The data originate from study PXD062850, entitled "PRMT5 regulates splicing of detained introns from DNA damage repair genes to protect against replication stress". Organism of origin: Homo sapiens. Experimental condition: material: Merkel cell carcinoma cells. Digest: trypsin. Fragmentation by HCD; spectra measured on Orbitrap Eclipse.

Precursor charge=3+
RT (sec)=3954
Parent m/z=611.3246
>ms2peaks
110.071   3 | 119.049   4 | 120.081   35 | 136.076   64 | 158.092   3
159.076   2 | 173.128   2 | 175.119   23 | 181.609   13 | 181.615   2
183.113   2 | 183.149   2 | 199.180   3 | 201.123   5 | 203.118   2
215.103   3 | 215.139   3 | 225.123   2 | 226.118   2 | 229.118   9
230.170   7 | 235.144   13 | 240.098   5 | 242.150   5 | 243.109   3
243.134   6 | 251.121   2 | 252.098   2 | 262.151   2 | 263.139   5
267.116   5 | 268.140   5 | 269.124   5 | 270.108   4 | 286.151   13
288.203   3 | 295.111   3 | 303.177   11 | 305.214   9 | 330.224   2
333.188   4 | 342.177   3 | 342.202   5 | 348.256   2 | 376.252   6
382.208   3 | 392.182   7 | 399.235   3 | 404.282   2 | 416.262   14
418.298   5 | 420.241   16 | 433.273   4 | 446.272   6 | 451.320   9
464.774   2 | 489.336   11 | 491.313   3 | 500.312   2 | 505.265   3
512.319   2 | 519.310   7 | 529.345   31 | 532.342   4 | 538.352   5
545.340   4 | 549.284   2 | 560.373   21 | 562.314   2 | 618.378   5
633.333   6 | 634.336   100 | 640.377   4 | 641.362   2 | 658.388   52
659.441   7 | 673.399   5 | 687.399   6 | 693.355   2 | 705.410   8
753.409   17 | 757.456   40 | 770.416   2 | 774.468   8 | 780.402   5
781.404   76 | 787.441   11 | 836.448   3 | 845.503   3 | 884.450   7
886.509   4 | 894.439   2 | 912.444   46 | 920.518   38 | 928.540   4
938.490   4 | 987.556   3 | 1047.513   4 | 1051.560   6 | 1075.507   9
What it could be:
- (+304.21)-DVDFMYVELIQR	99%
Monoisotopic mass: 1830.9511 Da
Matched intensity: 73%
Bond coverage: 11 of 11
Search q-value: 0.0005
Measured neutral mass: 1830.952 Da
Order taken from the database: none
Peak assignments: 120.081 immonium F, 136.076 immonium Y, 158.092 y1-NH3, 175.119 y1, 201.123 int VE-CO, 215.103 int VD, 215.139 int EL-CO, 225.123 int EL-H2O, 229.118 int VE, 235.144 int YV-CO, 242.150 int IQ, 243.134 int EL, 263.139 int YV, 267.116 int MY-CO, 286.151 y2-NH3, 295.111 int MY, 303.177 y2, 305.214 tag ion, 342.202 int VEL, 392.182 int YVE, 399.235 y3-NH3, 416.262 y3, 420.241 b1, 491.313 a2, 505.265 int YVEL, 512.319 y4-NH3, 519.310 b2, 529.345 y4, 634.336 b3, 640.377 y5-H2O, 641.362 y5-NH3, 658.388 y5, 753.409 a4, 757.456 y6, 781.404 b4, 884.450 a5, 894.439 b5-H2O, 912.444 b5, 920.518 y7, 1047.513 a6, 1051.560 y8, 1075.507 b6